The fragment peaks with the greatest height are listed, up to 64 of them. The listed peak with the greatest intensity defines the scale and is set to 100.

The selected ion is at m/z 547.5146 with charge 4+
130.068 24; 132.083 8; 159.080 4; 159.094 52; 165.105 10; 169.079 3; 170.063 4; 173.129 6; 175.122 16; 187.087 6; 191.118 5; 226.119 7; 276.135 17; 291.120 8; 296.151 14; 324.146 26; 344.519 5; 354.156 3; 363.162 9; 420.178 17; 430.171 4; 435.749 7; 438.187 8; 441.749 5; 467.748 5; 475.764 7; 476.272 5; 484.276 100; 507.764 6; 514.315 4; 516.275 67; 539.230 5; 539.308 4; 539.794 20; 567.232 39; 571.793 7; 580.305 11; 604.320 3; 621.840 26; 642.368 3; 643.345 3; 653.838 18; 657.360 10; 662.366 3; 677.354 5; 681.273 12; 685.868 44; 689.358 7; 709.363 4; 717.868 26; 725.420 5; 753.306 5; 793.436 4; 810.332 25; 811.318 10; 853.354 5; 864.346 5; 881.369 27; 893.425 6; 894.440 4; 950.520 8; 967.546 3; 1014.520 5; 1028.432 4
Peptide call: HWNEWGAFQPQM[Oxidation]QSLRR - 99%
PTMs: oxidation on M12
Molecular formula: C97H139N31O26S
Calculated mass: 2186.0228 Da
Error: +3.0 ppm
Explained intensity: 73%
Bonds covered: 9 of 16
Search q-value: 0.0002
Protein match: Beta-crystallin B1 (CRYBB1, P53674)
Measured neutral mass: 2186.029 Da
Residues the ladder does not order: H1-W2, Q11-R17
Peak identities:
130.068 24 = ?; 132.083 8 = ?; 159.080 4 = ?; 159.094 52 = imm(W); 165.105 10 = ?; 169.079 3 = ?; 170.063 4 = ?; 173.129 6 = ?; 175.122 16 = ?; 187.087 6 = ?; 191.118 5 = ?; 226.119 7 = internal QP; 276.135 17 = internal FQ; 291.120 8 = ?; 296.151 14 = a2; 324.146 26 = b2; 344.519 5 = y8^3+; 354.156 3 = ?; 363.162 9 = ?; 420.178 17 = b3-H2O; 430.171 4 = internal WNE; 435.749 7 = y7-CH4SO^2+; 438.187 8 = b3; 441.749 5 = ?; 467.748 5 = y7^2+; 475.764 7 = ?; 476.272 5 = ?; 484.276 100 = y8-CH4SO^2+; 507.764 6 = y8-NH3^2+; 514.315 4 = y4-NH3; 516.275 67 = y8^2+; 539.230 5 = ?; 539.308 4 = ?; 539.794 20 = ?; 567.232 39 = b4; 571.793 7 = y9-NH3^2+; 580.305 11 = y9^2+; 604.320 3 = ?; 621.840 26 = y10-CH4SO^2+; 642.368 3 = y5-NH3; 643.345 3 = ?; 653.838 18 = y10^2+; 657.360 10 = y11-CH4SO^2+; 662.366 3 = ?; 677.354 5 = ?; 681.273 12 = ?; 685.868 44 = y12-CH4SO^2+; 689.358 7 = y11^2+; 709.363 4 = ?; 717.868 26 = y12^2+; 725.420 5 = ?; 753.306 5 = b5; 793.436 4 = ?; 810.332 25 = b6; 811.318 10 = ?; 853.354 5 = ?; 864.346 5 = b7-NH3; 881.369 27 = b7; 893.425 6 = ?; 894.440 4 = ?; 950.520 8 = ?; 967.546 3 = y8-CH4SO; 1014.520 5 = y8-NH3; 1028.432 4 = b8

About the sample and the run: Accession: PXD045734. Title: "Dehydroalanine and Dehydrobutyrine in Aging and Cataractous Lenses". The material is from Homo sapiens. Recorded for this sample: material: lens fiber cells; extract: urea-soluble fraction. Protease for the digest: trypsin. Fragmentation: HCD; instrument: Q Exactive.